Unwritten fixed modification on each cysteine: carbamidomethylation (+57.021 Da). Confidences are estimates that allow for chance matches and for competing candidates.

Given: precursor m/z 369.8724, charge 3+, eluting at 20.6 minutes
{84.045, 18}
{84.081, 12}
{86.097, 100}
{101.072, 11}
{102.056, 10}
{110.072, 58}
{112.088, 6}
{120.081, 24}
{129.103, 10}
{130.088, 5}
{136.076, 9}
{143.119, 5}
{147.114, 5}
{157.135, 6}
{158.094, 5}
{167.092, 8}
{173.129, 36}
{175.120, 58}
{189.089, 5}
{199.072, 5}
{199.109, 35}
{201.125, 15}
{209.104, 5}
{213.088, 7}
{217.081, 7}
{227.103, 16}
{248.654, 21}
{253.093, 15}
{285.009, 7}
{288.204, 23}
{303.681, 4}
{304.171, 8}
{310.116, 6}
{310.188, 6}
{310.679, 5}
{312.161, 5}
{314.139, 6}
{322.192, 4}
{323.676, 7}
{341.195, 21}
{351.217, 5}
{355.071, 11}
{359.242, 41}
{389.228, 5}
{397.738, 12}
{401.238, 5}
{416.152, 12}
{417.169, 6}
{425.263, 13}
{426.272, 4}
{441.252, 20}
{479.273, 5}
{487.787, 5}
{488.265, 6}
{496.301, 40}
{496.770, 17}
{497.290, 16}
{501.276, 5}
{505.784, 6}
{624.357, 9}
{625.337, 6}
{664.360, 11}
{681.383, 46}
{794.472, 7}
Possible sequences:
* DTPLHVAAQR | 80%
Observed mass: 1106.595 Da
Ions assigned:
{84.045, 18} = imm Q-NH3
{84.081, 12} = n/a
{86.097, 100} = imm L/I
{101.072, 11} = imm Q
{102.056, 10} = n/a
{110.072, 58} = imm H
{112.088, 6} = imm R-NH3
{120.081, 24} = n/a
{129.103, 10} = n/a
{130.088, 5} = n/a
{136.076, 9} = n/a
{143.119, 5} = n/a
{147.114, 5} = n/a
{157.135, 6} = n/a
{158.094, 5} = y1-NH3
{167.092, 8} = n/a
{173.129, 36} = n/a
{175.120, 58} = y1
{189.089, 5} = a2
{199.072, 5} = b2-H2O
{199.109, 35} = n/a
{201.125, 15} = n/a
{209.104, 5} = n/a
{213.088, 7} = n/a
{217.081, 7} = b2
{227.103, 16} = n/a
{248.654, 21} = n/a
{253.093, 15} = n/a
{285.009, 7} = n/a
{288.204, 23} = n/a
{303.681, 4} = n/a
{304.171, 8} = n/a
{310.116, 6} = n/a
{310.188, 6} = n/a
{310.679, 5} = n/a
{312.161, 5} = n/a
{314.139, 6} = b3
{322.192, 4} = n/a
{323.676, 7} = n/a
{341.195, 21} = y6(2+)
{351.217, 5} = n/a
{355.071, 11} = n/a
{359.242, 41} = n/a
{389.228, 5} = y7-NH3(2+)
{397.738, 12} = y7(2+)
{401.238, 5} = n/a
{416.152, 12} = n/a
{417.169, 6} = n/a
{425.263, 13} = n/a
{426.272, 4} = n/a
{441.252, 20} = n/a
{479.273, 5} = n/a
{487.787, 5} = y9-H2O(2+)
{488.265, 6} = y9-NH3(2+)
{496.301, 40} = n/a
{496.770, 17} = n/a
{497.290, 16} = n/a
{501.276, 5} = n/a
{505.784, 6} = n/a
{624.357, 9} = n/a
{625.337, 6} = n/a
{664.360, 11} = y6-NH3
{681.383, 46} = y6
{794.472, 7} = y7

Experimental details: The biological source of the sample is Homo sapiens. Proteolytic enzyme: trypsin. Instrument: Q Exactive HF, HCD.